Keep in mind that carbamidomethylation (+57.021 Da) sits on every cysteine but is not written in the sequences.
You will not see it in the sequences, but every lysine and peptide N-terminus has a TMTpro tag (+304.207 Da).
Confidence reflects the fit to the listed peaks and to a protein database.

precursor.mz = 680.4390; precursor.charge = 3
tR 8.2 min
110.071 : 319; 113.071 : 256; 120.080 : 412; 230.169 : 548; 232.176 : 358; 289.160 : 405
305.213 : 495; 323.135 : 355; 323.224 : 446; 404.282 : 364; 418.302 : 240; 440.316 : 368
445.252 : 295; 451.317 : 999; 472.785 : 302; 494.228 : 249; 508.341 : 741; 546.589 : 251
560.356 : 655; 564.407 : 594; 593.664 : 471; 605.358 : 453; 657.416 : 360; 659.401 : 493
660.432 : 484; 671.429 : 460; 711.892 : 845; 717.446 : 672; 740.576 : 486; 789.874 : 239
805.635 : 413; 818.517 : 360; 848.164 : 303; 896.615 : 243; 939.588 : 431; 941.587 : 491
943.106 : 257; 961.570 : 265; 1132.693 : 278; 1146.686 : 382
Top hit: VAKPDLTAALK
ID confidence: 99%
Calculated monoisotopic mass: 2038.2972 Da
Precursor mass error: -1.0 ppm
Matched intensity: 22%
Bond coverage: 5 of 10
Neutral mass: 2038.295 Da
Specificity: one end was not made by the enzyme
Peak identities:
451.32 → y1
560.36 → b5 2+
564.41 → y2
305.21 → whole tag
404.28 → b1
818.52 → y10 2+
1132.69 → y8

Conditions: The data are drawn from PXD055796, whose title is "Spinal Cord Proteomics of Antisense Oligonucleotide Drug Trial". Sample species: Homo sapiens. Digestion was done with trypsin. Acquired on Orbitrap Astral with HCD.